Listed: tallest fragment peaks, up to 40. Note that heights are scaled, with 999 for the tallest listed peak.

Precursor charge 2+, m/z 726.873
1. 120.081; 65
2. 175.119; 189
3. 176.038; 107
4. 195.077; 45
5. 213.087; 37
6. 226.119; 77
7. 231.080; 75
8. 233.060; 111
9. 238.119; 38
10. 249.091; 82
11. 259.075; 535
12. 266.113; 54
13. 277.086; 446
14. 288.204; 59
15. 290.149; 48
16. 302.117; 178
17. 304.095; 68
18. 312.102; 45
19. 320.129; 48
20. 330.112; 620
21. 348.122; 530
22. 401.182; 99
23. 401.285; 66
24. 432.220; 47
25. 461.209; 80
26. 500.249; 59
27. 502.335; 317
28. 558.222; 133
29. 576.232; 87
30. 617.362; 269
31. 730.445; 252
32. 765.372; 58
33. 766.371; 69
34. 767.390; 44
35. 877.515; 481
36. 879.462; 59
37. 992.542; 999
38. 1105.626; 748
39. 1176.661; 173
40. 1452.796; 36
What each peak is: 120.081 imm. F; 175.119 y1; 176.038 b1; 213.087 b2-CH4SO; 249.091 a2; 259.075 b2-H2O; 277.086 b2; 288.204 y2; 320.129 a3; 330.112 b3-H2O; 348.122 b3; 401.285 y3; 461.209 b4; 502.335 y4; 558.222 b5-H2O; 576.232 b5; 617.362 y5; 730.445 y6; 877.515 y7; 992.542 y8; 1105.626 y9; 1176.661 y10
Call: (fo)-M(ox)TALDFIDTLIR
Certainty: 80%
Runners-up: M(ox)T(fo)ALDFIDTLIR (10%)
The peaks do not settle the modification site.
Organism: Sordaria macrospora

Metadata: The specimen is from Sordaria macrospora. Sample conditions: material: mycelium; medium: biomalt maize medium (BMM), liquid; time: 3 days growth; extract: anti-TagRFP-T pulldown, in-gel tryptic digest. Peptides were generated by digestion with trypsin. The mass spectrometer was Q Exactive HF. The peak lists were processed by MaxQuant, which moves fragments of known charge to their 1+ m/z.